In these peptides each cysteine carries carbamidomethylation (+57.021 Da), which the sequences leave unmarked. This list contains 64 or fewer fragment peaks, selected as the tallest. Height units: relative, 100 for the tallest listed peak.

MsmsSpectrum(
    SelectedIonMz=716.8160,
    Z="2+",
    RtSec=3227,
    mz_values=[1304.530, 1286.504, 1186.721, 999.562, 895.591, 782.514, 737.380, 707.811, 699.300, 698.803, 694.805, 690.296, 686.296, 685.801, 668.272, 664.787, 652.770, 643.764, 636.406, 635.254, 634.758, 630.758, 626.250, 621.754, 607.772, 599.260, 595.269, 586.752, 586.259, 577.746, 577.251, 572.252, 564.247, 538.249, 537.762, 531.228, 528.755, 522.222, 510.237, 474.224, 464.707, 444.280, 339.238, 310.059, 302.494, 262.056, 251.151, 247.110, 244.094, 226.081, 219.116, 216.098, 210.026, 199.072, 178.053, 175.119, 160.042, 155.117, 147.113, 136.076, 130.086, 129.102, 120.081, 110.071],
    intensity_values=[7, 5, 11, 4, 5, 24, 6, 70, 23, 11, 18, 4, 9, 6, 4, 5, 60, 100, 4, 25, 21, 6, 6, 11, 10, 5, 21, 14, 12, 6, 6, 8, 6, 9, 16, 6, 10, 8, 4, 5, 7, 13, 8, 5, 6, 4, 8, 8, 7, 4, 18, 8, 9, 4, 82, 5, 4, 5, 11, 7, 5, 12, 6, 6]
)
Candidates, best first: not identified

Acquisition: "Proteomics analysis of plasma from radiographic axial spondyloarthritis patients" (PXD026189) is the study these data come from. organism=Homo sapiens. Proteins were digested with trypsin. Instrument | Q Exactive HF.